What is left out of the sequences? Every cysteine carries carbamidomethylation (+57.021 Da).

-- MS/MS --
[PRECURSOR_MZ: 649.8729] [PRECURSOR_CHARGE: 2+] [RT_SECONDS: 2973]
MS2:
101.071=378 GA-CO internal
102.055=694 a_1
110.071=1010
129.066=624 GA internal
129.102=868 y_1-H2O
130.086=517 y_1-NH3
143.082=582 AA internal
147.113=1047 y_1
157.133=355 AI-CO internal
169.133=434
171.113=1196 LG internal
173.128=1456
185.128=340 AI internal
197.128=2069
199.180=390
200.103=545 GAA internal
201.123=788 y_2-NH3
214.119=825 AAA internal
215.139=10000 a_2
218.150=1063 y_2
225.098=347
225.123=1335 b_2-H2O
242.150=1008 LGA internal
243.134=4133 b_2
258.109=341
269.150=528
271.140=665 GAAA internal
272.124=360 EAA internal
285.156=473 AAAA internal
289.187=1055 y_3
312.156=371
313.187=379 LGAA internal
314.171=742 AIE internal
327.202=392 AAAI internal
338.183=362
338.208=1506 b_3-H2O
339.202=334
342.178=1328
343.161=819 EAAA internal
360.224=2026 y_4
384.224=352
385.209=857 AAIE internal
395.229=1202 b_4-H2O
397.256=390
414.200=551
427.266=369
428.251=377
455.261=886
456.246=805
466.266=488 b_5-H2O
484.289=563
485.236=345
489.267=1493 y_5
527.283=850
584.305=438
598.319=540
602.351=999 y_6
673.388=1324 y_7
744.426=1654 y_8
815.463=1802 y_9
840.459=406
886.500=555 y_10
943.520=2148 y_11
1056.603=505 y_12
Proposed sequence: ELLGAAAAIEAAAK
Confidence: near certain, 99%
Modified residues: none
Precursor error: +5.4 ppm
Matched intensity: 75%
Organism: Homo sapiens
Precursor neutral mass: 1297.731 Da
Order taken from the database: E1-L2

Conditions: The sample derives from Homo sapiens. Conditions of this sample: clinical group: histologically normal; time: adult; material: platelets; extract: basic reversed-phase peptide fractionation; method: basic reversed-phase fractionation, LTQ Orbitrap Velos; fraction: 11. Precursors were fragmented using HCD.